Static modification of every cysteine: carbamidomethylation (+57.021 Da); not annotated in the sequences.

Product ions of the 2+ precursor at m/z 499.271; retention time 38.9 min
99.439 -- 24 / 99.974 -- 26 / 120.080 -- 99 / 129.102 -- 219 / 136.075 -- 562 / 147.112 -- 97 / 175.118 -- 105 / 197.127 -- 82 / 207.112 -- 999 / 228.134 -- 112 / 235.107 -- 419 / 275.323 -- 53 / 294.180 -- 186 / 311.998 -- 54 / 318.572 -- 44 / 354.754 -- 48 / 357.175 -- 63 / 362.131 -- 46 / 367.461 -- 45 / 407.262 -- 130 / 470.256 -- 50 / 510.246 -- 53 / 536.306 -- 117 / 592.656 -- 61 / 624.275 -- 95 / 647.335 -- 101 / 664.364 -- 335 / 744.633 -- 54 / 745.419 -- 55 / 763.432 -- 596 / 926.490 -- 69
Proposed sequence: AYVQELFK - 99%
Modifications: none; Formula: C48H72N10O13; Theoretical neutral mass: 996.5280 Da; Bonds covered: 7 of 7; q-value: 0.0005
Ions assigned: 147.112 (y1) | 294.180 (y2) | 407.262 (y3) | 536.306 (y4) | 664.364 (y5) | 763.432 (y6) | 926.490 (y7) | 235.107 (b2) | 129.102 (y1-H2O) | 647.335 (y5-NH3) | 745.419 (y6-H2O) | 207.112 (a2) | 228.134 (int(VQ)) | 357.175 (int(VQE)) | 470.256 (int(VQEL)) | 120.080 (immonium F) | 136.075 (immonium Y)

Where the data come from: Proteolysis: trypsin. Note that the data were acquired on Orbitrap Fusion Lumos with HCD fragmentation.